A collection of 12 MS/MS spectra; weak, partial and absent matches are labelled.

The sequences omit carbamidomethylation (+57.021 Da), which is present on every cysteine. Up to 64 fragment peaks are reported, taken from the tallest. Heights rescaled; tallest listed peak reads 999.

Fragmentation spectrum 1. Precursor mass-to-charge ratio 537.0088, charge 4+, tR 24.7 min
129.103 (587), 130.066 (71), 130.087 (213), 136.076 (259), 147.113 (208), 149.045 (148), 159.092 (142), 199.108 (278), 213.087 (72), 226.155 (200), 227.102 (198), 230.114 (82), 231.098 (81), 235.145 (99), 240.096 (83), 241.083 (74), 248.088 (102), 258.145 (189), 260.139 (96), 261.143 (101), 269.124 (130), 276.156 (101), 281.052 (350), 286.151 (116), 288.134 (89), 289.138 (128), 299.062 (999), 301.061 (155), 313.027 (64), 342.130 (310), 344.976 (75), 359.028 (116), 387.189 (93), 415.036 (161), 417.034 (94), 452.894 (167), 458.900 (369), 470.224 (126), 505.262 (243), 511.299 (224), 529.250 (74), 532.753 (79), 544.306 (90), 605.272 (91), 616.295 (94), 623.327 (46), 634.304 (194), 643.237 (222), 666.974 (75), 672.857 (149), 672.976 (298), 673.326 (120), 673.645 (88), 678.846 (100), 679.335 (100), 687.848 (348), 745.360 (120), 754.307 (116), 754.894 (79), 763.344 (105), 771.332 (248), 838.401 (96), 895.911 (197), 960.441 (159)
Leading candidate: KPEDWDERAKIDDPTDSK - 0.90
What each peak is:
147.113,y1
623.327,y11++
687.848,y12++
458.900,y12+++
745.360,y13++
838.401,y14++
895.911,y15++
960.441,y16++
672.976,y17+++
226.155,b2
470.224,b4
771.332,b6
666.974,b17+++
129.103,y1-H2O
130.087,y1-NH3
678.846,y12-H2O++
679.335,y12-NH3++
227.102,b4-NH3++
754.307,b6-NH3
532.753,parent-NH3++++
342.130,internal-PED
643.237,internal-PEDWD
159.092,imm(W)

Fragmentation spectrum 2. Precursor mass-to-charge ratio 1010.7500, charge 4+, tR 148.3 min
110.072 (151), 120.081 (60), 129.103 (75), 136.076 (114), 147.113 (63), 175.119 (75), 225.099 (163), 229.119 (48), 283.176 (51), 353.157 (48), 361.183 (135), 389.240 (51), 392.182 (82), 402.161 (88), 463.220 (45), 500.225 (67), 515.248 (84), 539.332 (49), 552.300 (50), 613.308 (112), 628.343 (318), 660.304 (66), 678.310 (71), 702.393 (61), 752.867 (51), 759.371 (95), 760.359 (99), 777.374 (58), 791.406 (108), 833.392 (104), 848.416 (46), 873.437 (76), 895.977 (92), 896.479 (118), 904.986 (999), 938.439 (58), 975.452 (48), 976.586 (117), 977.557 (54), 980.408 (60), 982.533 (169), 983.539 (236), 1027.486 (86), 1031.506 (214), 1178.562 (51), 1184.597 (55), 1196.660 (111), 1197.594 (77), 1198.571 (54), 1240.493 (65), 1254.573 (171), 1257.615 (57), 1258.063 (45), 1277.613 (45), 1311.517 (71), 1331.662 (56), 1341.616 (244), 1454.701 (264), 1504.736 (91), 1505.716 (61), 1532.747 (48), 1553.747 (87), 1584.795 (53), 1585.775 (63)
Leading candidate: TTFNSIMKCDVDIRKDLYANTVLSGGTTM[+15.9949]YPGIADR - 0.90
What each peak is:
175.119,y1
361.183,y3
628.343,y6
791.406,y7
938.439,y8
1254.573,y12
1341.616,y13
1454.701,y14
1553.747,y15
777.374,y15++
1277.613,y13-CH4SO
392.182,internal-DLY
463.220,internal-DLYA
120.081,imm(F)
136.076,imm(Y)

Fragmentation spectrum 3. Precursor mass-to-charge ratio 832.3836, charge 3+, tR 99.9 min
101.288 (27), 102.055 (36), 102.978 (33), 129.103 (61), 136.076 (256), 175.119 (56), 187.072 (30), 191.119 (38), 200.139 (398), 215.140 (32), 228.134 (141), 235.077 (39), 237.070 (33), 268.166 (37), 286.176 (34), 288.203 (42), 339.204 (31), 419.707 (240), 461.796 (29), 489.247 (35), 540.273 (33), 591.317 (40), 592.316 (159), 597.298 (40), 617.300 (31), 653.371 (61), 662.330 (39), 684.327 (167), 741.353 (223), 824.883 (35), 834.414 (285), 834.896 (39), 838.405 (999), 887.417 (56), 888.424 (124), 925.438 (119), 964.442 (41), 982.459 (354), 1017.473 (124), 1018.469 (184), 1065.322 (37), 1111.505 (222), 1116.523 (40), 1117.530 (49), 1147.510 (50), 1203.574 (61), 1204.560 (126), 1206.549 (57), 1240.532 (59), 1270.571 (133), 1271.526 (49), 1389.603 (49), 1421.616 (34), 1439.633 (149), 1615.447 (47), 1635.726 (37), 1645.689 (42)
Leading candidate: [+42.0106]-CIPGERLCNLEEGSPGSGTYTR - 0.90
What each peak is:
175.119,y1
540.273,y4
597.298,y5
684.327,y6
741.353,y7
838.405,y8
419.707,y8++
925.438,y9
982.459,y10
1111.505,y11
1240.532,y12
964.442,y10-H2O
187.072,internal-GE
200.139,internal-NL-CO
228.134,internal-NL
268.166,internal-IPG
102.055,imm(E)
136.076,imm(Y)

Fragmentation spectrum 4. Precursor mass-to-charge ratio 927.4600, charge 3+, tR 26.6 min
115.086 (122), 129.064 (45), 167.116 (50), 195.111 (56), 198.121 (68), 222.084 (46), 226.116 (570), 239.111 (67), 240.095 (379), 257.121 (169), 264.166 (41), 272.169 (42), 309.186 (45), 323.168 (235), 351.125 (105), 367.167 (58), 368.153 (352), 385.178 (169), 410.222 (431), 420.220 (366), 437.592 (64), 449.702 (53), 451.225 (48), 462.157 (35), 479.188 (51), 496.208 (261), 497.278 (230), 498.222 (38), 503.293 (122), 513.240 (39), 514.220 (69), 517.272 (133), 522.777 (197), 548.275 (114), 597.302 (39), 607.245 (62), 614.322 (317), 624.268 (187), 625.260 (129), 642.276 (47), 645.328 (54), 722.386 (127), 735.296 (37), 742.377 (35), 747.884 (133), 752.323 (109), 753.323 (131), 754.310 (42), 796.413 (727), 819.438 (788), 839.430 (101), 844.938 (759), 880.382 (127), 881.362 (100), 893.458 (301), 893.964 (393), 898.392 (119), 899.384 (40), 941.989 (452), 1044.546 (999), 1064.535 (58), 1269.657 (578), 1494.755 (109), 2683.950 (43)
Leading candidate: QQQQ[+0.9840]QQQPPPPPQPQPQPPQPQPR - 0.75 / QQQQQ[+0.9840]QQPPPPPQPQPQPPQPQPR - 0.25
The peaks do not settle the modification site.
What each peak is (best match):
272.169,y2
497.278,y4
722.386,y6
819.438,y7
410.222,y7++
1044.546,y9
522.777,y9++
1269.657,y11
1494.755,y13
747.884,y13++
796.413,y14++
844.938,y15++
893.458,y16++
941.989,y17++
257.121,b2
385.178,b3
514.220,b4
642.276,b5
898.392,b7
239.111,b2-H2O
240.095,b2-NH3
367.167,b3-H2O
368.153,b3-NH3
496.208,b4-H2O
624.268,b5-H2O
752.323,b6-H2O
880.382,b7-H2O
881.362,b7-NH3
167.116,internal-PP-CO
195.111,internal-PP
198.121,internal-QP-CO
226.116,internal-QP
323.168,internal-QPP
420.220,internal-QPPP
451.225,internal-QQPP
517.272,internal-PPPPQ
548.275,internal-PPQPQ
614.322,internal-PPPPPQ
645.328,internal-PPPQPQ
893.964,y16++ 13C

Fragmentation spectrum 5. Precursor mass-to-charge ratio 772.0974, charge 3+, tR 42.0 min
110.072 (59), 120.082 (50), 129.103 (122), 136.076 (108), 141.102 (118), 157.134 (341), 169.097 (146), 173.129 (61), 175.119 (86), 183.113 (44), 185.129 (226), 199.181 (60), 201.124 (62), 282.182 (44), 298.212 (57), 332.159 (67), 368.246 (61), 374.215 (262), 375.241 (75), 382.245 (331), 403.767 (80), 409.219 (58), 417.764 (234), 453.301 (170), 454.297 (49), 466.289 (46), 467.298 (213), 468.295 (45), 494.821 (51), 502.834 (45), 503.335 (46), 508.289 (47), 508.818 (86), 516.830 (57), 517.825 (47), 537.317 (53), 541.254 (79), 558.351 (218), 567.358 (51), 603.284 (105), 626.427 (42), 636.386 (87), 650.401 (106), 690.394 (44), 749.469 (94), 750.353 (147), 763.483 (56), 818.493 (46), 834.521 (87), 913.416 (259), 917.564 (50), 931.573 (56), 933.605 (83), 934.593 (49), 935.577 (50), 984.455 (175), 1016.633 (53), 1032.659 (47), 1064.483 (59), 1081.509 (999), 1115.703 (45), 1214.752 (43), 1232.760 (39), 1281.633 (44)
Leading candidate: LGKKVTHAVVTVPAYFNDAQR - 0.90
What each peak is:
175.119,y1
374.215,y3
603.284,y5
750.353,y6
913.416,y7
984.455,y8
1081.509,y9
541.254,y9++
1281.633,y11
934.593,b9
1064.483,y9-NH3
282.182,b3-NH3
141.102,b3-H2O++
818.493,b8-NH3
917.564,b9-NH3
1016.633,b10-NH3
508.818,b10-NH3++
169.097,internal-PA
173.129,internal-VT-CO
183.113,internal-VT-H2O
201.124,internal-VT
332.159,internal-PAY
409.219,internal-VTHA
110.072,imm(H)
120.082,imm(F)
136.076,imm(Y)

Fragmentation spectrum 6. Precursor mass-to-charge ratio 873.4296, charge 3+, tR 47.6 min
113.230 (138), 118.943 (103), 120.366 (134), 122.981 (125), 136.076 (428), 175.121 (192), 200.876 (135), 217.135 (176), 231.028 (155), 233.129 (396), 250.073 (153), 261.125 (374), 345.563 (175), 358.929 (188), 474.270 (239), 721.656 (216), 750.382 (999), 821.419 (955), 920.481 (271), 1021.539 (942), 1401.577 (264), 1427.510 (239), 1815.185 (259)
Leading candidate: YPYLETSAKDDTNVTVAFEEAVR - 0.90
What each peak is:
175.121,y1
474.270,y4
750.382,y6
821.419,y7
920.481,y8
1021.539,y9
261.125,b2
233.129,a2
136.076,imm(Y)

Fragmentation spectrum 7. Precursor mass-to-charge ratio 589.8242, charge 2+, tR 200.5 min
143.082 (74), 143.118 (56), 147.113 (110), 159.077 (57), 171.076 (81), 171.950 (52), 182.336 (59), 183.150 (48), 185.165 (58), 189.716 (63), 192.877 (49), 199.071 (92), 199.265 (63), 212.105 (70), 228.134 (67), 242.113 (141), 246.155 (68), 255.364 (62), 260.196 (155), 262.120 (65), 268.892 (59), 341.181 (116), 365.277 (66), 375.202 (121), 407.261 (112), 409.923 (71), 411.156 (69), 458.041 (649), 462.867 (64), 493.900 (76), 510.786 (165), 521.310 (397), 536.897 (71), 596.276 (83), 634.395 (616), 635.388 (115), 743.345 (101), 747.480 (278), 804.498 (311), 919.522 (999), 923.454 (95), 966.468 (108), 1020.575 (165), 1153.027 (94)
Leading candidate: ASTN[+0.9840]GLINFIK - 0.99
What each peak is:
147.113,y1
260.196,y2
407.261,y3
521.310,y4
634.395,y5
747.480,y6
804.498,y7
919.522,y8
1020.575,y9
510.786,y9++
159.077,b2
242.113,b3-H2O
228.134,internal-IN
262.120,internal-NF
375.202,internal-INF

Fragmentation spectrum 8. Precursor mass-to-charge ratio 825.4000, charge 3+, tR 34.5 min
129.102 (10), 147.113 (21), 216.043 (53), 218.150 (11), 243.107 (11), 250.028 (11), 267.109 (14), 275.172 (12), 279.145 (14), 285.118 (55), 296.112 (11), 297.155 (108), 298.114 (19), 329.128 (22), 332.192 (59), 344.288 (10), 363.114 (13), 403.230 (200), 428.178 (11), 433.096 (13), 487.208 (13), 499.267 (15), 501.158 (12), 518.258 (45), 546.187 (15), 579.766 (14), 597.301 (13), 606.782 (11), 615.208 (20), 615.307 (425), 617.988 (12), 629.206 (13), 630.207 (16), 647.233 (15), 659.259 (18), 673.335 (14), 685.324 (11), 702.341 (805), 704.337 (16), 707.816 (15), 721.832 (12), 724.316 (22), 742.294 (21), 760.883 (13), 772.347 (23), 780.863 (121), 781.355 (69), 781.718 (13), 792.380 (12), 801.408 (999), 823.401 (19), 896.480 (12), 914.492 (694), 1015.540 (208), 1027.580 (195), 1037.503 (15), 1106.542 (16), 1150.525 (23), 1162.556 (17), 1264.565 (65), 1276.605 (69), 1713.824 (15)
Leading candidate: IRENISEWRN[+0.9840]CTIVSPDAGGAK - 0.45 / IREN[+0.9840]ISEWRNCTIVSPDAGGAK - 0.40
The peaks do not settle the modification site.
What each peak is (best match):
147.113,y1
218.150,y2
275.172,y3
332.192,y4
403.230,y5
518.258,y6
615.307,y7
702.341,y8
801.408,y9
914.492,y10
1015.540,y11
780.863,b12++
129.102,y1-H2O
597.301,y7-H2O
896.480,y10-H2O
499.267,y11-H2O++
721.832,b11-NH3++
772.347,b12-NH3++

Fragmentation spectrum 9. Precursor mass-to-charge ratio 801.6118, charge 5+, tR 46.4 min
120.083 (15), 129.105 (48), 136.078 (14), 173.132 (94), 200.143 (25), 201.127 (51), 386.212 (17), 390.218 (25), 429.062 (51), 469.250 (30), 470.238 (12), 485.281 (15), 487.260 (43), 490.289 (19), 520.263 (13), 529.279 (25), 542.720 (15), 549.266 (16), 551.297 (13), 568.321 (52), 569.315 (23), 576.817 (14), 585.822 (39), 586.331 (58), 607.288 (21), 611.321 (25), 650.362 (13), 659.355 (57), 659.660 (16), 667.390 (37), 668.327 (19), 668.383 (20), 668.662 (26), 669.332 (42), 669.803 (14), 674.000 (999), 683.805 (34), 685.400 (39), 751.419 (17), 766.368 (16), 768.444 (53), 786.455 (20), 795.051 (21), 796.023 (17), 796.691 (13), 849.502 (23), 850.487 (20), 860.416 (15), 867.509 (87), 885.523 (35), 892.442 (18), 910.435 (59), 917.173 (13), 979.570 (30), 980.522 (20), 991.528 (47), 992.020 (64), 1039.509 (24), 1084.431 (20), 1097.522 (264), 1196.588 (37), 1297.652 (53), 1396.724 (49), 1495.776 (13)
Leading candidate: [+42.0106]-SSMVLTKMKEIAEAYLGKTVTNAVVTVPAYFNDSQR - 0.60
What each peak is:
1097.522,y9
1196.588,y10
1495.776,y13
386.212,b7-H2O++
120.083,imm(F)
136.078,imm(Y)

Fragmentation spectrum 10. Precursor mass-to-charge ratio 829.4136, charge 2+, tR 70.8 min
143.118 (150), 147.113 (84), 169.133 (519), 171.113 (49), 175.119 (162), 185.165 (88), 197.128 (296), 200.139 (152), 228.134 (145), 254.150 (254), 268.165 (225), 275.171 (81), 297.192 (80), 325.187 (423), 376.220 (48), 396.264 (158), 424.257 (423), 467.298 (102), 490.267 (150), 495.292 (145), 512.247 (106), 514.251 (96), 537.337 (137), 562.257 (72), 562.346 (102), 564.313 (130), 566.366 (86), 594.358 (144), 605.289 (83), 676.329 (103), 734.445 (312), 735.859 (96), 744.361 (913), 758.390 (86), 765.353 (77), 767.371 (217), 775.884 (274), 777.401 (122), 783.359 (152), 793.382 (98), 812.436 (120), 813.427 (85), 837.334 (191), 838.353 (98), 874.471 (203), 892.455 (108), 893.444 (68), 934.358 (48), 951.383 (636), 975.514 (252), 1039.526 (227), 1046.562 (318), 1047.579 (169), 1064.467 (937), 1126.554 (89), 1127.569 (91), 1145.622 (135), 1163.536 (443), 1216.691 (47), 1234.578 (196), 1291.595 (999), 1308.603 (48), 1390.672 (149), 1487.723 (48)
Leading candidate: GLPVGAVIN[+0.9840]CADNTGAK - 0.98
What each peak is:
147.113,y1
275.171,y3
376.220,y4
490.267,y5
605.289,y6
676.329,y7
951.383,y9
1064.467,y10
1163.536,y11
1234.578,y12
1291.595,y13
1390.672,y14
1487.723,y15
744.361,y15++
171.113,b2
268.165,b3
424.257,b5
495.292,b6
594.358,b7
200.139,y2-H2O
934.358,y9-NH3
143.118,a2
396.264,a5
467.298,a6
566.366,a7
169.133,internal-PV-CO
197.128,internal-PV
228.134,internal-VGA
254.150,internal-PVG
325.187,internal-PVGA
537.337,internal-PVGAVI

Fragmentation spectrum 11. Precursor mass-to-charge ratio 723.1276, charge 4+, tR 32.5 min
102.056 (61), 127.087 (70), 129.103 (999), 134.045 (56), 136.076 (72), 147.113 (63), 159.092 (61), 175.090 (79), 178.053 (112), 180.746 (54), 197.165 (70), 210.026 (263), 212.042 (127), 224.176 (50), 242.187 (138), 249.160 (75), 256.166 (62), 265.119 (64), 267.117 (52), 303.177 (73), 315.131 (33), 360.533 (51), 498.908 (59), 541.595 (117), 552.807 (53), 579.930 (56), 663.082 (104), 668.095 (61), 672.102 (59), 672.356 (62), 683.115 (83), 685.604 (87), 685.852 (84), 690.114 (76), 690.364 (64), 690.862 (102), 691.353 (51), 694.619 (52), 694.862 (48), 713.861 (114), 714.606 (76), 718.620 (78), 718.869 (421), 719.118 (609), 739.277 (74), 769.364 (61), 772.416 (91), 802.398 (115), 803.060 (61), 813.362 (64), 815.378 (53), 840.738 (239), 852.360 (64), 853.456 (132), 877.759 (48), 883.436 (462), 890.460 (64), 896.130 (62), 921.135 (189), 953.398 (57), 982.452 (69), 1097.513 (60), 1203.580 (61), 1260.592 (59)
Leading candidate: KLKDVLLQVDDERRNAEQYKDQAD - 0.90
What each peak is:
134.045,y1
541.595,y13+++
579.930,y14+++
769.364,y19+++
802.398,y20+++
1260.592,y21++
840.738,y21+++
883.436,y22+++
921.135,y23+++
242.187,b2
315.131,y3-H2O
224.176,b2-H2O
690.364,b12-NH3++
718.620,parent-H2O++++
718.869,parent-NH3++++
102.056,imm(E)
136.076,imm(Y)
690.862,b12-NH3++ 13C
719.118,parent-NH3++++ 13C

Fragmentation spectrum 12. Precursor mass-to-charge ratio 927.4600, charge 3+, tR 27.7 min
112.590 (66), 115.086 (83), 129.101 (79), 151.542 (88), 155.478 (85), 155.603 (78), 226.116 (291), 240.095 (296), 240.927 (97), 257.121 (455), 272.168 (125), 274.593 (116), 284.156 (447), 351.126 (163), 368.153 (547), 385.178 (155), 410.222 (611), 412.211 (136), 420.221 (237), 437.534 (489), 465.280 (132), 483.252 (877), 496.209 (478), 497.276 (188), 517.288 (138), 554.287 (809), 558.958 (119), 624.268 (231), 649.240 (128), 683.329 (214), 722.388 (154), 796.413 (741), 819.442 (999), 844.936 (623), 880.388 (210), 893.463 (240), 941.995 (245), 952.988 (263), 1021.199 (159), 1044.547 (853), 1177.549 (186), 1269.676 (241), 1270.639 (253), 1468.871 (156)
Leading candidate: QQQQQQ[+0.9840]QPPPPPQPQPQPPQPQPR - 0.25 / QQQQQQQ[+0.9840]PPPPPQPQPQPPQPQPR - 0.20 / QQQQQ[+0.9840]QQPPPPPQPQPQPPQPQPR - 0.20 / QQQQQQQPPPPPQPQPQPPQPQPR at M+1 - 0.20
What each peak is (best match):
272.168,y2
497.276,y4
722.388,y6
819.442,y7
410.222,y7++
1044.547,y9
796.413,y14++
844.936,y15++
893.463,y16++
941.995,y17++
257.121,b2
385.178,b3
240.095,b2-NH3
368.153,b3-NH3
496.209,b4-NH3
624.268,b5-NH3
880.388,b7-H2O
226.116,internal-QP
420.221,internal-QPPP

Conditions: Organism of origin: Homo sapiens. Peptide fragmentation: HCD.